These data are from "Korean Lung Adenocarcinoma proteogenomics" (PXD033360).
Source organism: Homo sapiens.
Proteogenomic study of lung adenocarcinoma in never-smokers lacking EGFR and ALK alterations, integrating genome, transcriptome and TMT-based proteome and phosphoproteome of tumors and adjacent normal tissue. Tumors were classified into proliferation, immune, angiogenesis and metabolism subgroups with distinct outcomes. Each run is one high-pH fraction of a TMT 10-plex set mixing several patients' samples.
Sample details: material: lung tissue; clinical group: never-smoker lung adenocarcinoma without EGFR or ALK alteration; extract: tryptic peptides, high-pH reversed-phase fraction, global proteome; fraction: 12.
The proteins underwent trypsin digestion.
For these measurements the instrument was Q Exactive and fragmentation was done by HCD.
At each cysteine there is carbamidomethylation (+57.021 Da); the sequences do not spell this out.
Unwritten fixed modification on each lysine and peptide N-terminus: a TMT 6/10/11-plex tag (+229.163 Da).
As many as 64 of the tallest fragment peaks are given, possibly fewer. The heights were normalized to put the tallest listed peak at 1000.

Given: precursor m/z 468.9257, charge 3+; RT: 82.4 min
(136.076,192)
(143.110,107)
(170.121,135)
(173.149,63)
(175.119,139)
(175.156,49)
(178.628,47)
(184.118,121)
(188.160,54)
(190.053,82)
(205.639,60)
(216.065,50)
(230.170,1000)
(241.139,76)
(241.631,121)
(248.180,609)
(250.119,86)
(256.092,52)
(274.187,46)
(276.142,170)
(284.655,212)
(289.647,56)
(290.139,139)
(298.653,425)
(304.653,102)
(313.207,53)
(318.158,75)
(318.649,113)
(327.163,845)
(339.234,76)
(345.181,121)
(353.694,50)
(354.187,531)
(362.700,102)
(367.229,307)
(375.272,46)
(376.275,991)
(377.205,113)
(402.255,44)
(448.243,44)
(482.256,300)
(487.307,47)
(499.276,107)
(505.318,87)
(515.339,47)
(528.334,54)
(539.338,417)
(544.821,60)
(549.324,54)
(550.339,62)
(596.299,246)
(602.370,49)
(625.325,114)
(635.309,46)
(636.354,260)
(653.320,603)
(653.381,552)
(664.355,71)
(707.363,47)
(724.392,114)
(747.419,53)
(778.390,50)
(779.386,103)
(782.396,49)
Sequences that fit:
* HDNGVNYK	99%
Modified residues: only the fixed ones
Elemental formula: C56[13C]8H99N15[15N]2O18
Theoretical neutral mass: 1403.7563 Da
Species: Homo sapiens
Order not fixed by the main ion series: none
Assigned peaks: Imm-Y (136.08), b1++ (184.12), cleaved tag (230.17), b2++ (241.63), b3-H2O++ (289.65), b3-NH3++ (290.14), b3++ (298.65), b4-H2O++ (318.16), b4-NH3++ (318.65), b4++ (327.16), a1 (339.23), b1 (367.23), y1 (376.28), b2 (482.26), y2 (539.34), b3 (596.30), a4 (625.33), b4-H2O (635.31), y3-NH3 (636.35), b4 (653.32), y3 (653.38)